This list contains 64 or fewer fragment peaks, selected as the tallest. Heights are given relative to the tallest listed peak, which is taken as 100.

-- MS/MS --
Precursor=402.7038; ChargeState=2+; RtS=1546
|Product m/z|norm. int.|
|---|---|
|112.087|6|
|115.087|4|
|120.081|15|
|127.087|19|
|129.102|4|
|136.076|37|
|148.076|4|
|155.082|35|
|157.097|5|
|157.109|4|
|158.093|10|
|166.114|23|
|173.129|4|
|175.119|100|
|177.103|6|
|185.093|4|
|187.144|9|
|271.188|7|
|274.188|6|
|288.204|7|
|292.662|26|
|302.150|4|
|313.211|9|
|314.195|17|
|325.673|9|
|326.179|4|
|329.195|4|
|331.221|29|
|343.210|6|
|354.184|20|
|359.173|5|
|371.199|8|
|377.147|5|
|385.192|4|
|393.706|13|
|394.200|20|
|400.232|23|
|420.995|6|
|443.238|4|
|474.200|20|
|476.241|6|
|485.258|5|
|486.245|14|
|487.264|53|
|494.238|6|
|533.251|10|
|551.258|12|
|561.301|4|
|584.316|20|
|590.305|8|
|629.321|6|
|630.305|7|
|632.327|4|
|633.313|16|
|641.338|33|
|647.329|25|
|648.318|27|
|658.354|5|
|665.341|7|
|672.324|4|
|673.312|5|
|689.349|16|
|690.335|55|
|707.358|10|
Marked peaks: 175.12 y1, 343.21 y3, 400.23 y4, 487.26 y5, 584.32 y6, 292.66 y6²⁺, 641.34 y7, 157.11 y1-H2O, 158.09 y1-NH3, 326.18 y3-NH3, 112.09 immonium R-NH3, 136.08 immonium Y
Leading candidate: YGPSGPAR 0.99
Theoretical neutral mass: 803.3926 Da | Bonds covered: 6 of 7 | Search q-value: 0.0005 | Source protein: Lipase LipV (lipV, L0TC47) | Taxon: Mycobacterium tuberculosis | Order not shown by the fragments: P6-A7

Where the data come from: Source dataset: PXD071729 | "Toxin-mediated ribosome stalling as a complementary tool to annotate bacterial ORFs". Sampled organism(s): Mycobacterium tuberculosis H37Rv. Enzymatic digestion was performed using trypsin. The instrument used was Orbitrap Eclipse.